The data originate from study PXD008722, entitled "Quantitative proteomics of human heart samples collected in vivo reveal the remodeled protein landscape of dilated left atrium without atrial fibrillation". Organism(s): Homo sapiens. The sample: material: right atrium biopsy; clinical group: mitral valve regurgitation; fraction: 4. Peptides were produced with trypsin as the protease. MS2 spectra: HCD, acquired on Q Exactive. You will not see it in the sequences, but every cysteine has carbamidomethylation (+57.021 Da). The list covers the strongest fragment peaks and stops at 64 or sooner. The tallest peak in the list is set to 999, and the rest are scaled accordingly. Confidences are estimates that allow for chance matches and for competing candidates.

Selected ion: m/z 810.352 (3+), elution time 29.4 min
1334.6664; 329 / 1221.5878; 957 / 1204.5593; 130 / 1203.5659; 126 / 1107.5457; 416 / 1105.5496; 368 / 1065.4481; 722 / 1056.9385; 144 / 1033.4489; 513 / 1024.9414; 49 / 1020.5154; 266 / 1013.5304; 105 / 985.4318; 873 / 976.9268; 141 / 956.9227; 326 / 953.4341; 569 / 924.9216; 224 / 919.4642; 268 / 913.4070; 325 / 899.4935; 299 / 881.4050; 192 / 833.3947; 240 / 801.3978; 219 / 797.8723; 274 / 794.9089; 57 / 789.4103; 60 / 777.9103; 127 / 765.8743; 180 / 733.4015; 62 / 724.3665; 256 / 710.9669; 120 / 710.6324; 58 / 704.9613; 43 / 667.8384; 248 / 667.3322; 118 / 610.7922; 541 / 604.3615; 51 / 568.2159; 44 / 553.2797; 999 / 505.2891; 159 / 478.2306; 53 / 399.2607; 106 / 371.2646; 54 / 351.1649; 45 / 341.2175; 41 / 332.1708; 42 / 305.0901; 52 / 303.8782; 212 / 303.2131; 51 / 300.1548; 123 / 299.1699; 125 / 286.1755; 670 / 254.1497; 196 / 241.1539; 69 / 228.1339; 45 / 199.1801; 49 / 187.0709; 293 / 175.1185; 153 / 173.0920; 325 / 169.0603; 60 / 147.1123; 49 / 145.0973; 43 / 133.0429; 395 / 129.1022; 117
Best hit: EGICGSCAM(ox)NIN(deam)GGNTLACTRR 0.99
Modified residues: oxidation on M9 and deamidation on N12 | Molecular formula: C92H157N33O36S4 | Matched intensity: 62% | Bonds covered: 12 of 21 | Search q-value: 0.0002 | Protein's organism: Homo sapiens | Precursor neutral mass: 2428.034 Da | Stretches of unproven order: E1-G2, M9-N10, G13-L17, A18-R21
Peak assignments: 175.1185 y1 | 332.1708 y5^2 | 1105.5496 y10 | 553.2797 y10^2 | 610.7922 y11^2 | 667.3322 y12^2 | 797.8723 y14^2 | 833.3947 y15^2 | 913.4070 y16^2 | 956.9227 y17^2 | 985.4318 y18^2 | 1065.4481 y19^2 | 710.6324 y19^3 | 187.0709 b2 | 300.1548 b3 | 765.8743 y14-CH4SO^2 | 801.3978 y15-CH4SO^2 | 881.4050 y16-CH4SO^2 | 924.9216 y17-CH4SO^2 | 953.4341 y18-CH4SO^2 | 976.9268 y18-NH3^2 | 1033.4489 y19-CH4SO^2 | 1056.9385 y19-NH3^2 | 169.0603 b2-H2O | 228.1339 internal NI | 286.1755 internal TLA | 305.0901 internal CGS | 133.0429 immonium C(cam) | 710.9669 y19^3 iso1